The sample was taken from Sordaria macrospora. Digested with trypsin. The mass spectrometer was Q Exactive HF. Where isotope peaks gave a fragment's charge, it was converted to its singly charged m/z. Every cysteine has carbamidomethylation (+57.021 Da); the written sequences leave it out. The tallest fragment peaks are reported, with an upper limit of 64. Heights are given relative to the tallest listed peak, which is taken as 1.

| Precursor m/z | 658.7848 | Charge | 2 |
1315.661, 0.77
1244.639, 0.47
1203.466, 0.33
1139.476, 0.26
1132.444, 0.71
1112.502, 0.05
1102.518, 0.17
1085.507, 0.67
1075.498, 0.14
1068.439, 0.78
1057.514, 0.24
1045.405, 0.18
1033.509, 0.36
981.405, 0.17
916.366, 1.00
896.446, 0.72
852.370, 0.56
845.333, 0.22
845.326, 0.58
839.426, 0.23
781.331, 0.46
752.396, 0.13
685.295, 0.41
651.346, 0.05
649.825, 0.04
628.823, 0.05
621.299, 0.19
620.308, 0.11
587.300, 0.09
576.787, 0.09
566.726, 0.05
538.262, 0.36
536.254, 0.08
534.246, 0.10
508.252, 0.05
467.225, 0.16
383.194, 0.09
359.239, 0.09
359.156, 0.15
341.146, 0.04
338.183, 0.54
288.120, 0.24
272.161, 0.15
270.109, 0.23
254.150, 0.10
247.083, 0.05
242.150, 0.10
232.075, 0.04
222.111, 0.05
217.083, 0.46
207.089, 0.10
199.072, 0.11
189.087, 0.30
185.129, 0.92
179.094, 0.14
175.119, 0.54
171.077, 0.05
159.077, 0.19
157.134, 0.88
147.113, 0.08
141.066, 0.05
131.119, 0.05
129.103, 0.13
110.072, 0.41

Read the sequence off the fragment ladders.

For precursor m/z 658.7848 and charge 2+: neutral mass 1315.555 Da.

Reading the y ions from the C-terminus, with water plus a proton (19.018) as the start:
y1 175.119: +156.101 = R
y2 338.183: +163.064 = Y
y3 467.225: +129.042 = E
y4 538.262: +71.037 = A
y5 685.295: +147.033 = M(+15.99)
y6 845.326: +160.031 = C(+57.02)
y7 916.366: +71.040 = A
y8 1045.405: +129.039 = E
y9 1132.444: +87.039 = S
y10 1203.466: +71.022 = A
Mass difference, last y ion to MH+: 113.10 = L/I

We read the b series from the N-terminus, starting from a proton (1.007):
b2 185.129: +184.122 = perhaps A + L/I (order unknown)
b3 272.161: +87.032 = S

IASEACM[+15.9949]AEYR matches; calculated mass 1315.554 Da. The steps do not tell L from I, so the letters chosen there are not shown by the ladders.

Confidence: 99%
Annotation: internal-AS-H2O at 141.07 | a_2 at 157.13 | internal-AS at 159.08 | y_1 at 175.12 | b_2 at 185.13 | internal-SE-CO at 189.09 | internal-SE-H2O at 199.07 | internal-SE at 217.08 | internal-AC at 232.08 | b_3-H2O at 254.15 | internal-ASE-H2O at 270.11 | b_3 at 272.16 | internal-ASE at 288.12 | y_2 at 338.18 | internal-ASEA at 359.16 | b_4-H2O at 383.19 | y_3 at 467.23 | y_4 at 538.26 | y_9++ at 566.73 | y_5-CH4SO at 621.30 | y_5 at 685.30 | y_6-CH4SO at 781.33 | y_6 at 845.33 | y_7-CH4SO at 852.37 | y_7 at 916.37 | y_8-CH4SO at 981.41 | y_8 at 1045.41 | y_9-CH4SO at 1068.44 | y_9 at 1132.44 | y_10-CH4SO at 1139.48 | y_10 at 1203.47